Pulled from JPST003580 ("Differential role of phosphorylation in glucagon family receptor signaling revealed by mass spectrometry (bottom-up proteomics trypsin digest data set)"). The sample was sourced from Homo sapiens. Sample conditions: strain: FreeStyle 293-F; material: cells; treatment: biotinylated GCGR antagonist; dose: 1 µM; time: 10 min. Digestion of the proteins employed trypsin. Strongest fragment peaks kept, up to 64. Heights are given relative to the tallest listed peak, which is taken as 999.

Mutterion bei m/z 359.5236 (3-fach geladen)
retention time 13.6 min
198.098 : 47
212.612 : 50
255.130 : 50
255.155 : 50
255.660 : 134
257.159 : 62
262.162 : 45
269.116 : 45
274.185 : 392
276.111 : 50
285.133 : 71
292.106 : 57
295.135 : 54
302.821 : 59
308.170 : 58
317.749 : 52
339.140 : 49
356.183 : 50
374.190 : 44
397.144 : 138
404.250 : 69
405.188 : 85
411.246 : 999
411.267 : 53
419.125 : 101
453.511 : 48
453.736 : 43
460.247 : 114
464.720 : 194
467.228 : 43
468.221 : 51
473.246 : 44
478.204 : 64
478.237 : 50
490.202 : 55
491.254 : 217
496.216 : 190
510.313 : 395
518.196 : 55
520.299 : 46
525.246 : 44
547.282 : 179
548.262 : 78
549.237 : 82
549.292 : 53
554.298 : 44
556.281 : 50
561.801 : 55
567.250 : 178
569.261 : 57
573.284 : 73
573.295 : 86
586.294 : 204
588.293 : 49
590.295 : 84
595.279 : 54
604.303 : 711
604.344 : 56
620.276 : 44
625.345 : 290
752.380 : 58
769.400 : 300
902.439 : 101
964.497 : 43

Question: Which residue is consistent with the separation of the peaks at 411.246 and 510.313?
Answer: The gap is 99.067, which matches valine (V), residue mass 99.068.

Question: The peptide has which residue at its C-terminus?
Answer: Arginine, symbol R.

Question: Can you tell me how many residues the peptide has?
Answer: A total of 10 residues.

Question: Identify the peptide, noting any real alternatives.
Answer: LGHGSDVHVR 99%

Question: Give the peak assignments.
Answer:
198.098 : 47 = ?
212.612 : 50 = ?
255.130 : 50 = ?
255.155 : 50 = ?
255.660 : 134 = y4++
257.159 : 62 = y2-NH3
262.162 : 45 = ?
269.116 : 45 = ?
274.185 : 392 = y2
276.111 : 50 = ?
285.133 : 71 = ?
292.106 : 57 = ?
295.135 : 54 = ?
302.821 : 59 = y8+++
308.170 : 58 = b3
317.749 : 52 = ?
339.140 : 49 = int(GHGS)
356.183 : 50 = ?
374.190 : 44 = ?
397.144 : 138 = int(HGSD)
404.250 : 69 = ?
405.188 : 85 = ?
411.246 : 999 = y3
411.267 : 53 = ?
419.125 : 101 = ?
453.511 : 48 = ?
453.736 : 43 = y8++
460.247 : 114 = ?
464.720 : 194 = ?
467.228 : 43 = ?
468.221 : 51 = ?
473.246 : 44 = ?
478.204 : 64 = ?
478.237 : 50 = ?
490.202 : 55 = ?
491.254 : 217 = ?
496.216 : 190 = ?
510.313 : 395 = y4
518.196 : 55 = ?
520.299 : 46 = ?
525.246 : 44 = ?
547.282 : 179 = ?
548.262 : 78 = ?
549.237 : 82 = b6-H2O
549.292 : 53 = ?
554.298 : 44 = ?
556.281 : 50 = ?
561.801 : 55 = ?
567.250 : 178 = b6
569.261 : 57 = ?
573.284 : 73 = ?
573.295 : 86 = ?
586.294 : 204 = ?
588.293 : 49 = ?
590.295 : 84 = ?
595.279 : 54 = ?
604.303 : 711 = ?
604.344 : 56 = ?
620.276 : 44 = ?
625.345 : 290 = y5
752.380 : 58 = y7-NH3
769.400 : 300 = y7
902.439 : 101 = b9
964.497 : 43 = ?